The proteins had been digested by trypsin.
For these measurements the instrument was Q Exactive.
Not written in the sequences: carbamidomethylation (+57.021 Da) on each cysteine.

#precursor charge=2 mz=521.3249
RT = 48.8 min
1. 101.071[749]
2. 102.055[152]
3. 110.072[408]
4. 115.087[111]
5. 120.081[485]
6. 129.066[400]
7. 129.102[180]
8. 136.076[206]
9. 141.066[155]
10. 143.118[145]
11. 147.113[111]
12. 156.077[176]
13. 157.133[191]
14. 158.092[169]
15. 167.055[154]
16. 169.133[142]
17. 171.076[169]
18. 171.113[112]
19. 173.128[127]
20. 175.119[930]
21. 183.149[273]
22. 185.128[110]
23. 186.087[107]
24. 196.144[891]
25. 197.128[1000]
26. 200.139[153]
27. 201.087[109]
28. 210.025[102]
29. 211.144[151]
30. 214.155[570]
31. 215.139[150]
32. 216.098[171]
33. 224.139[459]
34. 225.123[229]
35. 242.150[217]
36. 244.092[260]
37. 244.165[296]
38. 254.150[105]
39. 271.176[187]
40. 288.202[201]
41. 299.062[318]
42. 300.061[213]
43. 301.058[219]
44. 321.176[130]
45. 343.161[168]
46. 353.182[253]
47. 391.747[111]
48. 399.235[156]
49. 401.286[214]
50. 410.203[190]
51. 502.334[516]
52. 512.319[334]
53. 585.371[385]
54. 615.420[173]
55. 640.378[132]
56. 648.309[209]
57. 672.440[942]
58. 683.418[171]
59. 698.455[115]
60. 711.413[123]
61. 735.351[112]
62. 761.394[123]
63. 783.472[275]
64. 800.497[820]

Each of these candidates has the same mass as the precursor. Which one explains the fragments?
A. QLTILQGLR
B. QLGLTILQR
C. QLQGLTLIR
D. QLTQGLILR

Select C (QLQGLTLIR).

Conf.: confident, 99%
Labelled peaks:
m/z 101.071: a1
m/z 143.118: GL-CO internal
m/z 158.092: y1-NH3
m/z 171.113: GL internal
m/z 175.119: y1
m/z 186.087: QG internal
m/z 197.128: LT-H2O internal
m/z 214.155: a2
m/z 215.139: LT internal
m/z 224.139: b2-H2O
m/z 225.123: b2-NH3
m/z 242.150: b2
m/z 271.176: y2-NH3
m/z 288.202: y2
m/z 353.182: b3-NH3
m/z 391.747: y7-H2O^2
m/z 401.286: y3
m/z 410.203: b4-NH3
m/z 502.334: y4
m/z 512.319: precursor-H2O^2
m/z 615.420: y5
m/z 672.440: y6
m/z 783.472: y7-NH3
m/z 800.497: y7